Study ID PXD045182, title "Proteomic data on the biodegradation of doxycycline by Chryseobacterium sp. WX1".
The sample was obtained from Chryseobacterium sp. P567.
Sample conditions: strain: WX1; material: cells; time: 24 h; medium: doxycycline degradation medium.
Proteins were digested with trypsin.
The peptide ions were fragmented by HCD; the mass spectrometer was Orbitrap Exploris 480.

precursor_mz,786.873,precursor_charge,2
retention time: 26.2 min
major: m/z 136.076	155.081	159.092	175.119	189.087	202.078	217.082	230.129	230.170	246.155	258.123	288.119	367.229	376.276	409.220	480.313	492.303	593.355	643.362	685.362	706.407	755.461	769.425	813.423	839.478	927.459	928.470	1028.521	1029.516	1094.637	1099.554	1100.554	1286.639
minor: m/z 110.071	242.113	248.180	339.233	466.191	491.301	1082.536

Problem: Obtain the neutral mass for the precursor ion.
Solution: 1571.731 Da, obtained as 2 × (m/z − 1.00728).

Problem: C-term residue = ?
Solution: R, arginine.

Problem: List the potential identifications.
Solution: SEAWATNQYIYAR
P(correct): 0.99

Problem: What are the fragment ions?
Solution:
- immonium Y, 136.076
- immonium W, 159.092
- y1, 175.119
- a2, 189.087
- b2, 217.082
- y2, 246.155
- b3, 288.119
- y3, 409.220
- y5, 685.362
- y6, 813.423
- y7, 927.459
- y8, 1028.521
- y9-NH3, 1082.536
- y9, 1099.554

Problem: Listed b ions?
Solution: b2 and b3.

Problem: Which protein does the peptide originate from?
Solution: Alpha-mannosidase (EG352_10085, A0AAD0Z032, Chryseobacterium indologenes), residues 187 to 199 (not unique: other genes encoding it, 4).

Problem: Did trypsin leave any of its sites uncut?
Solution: There are none.

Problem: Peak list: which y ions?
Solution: y1, y2, y3, y5, y6, y7, y8 and y9.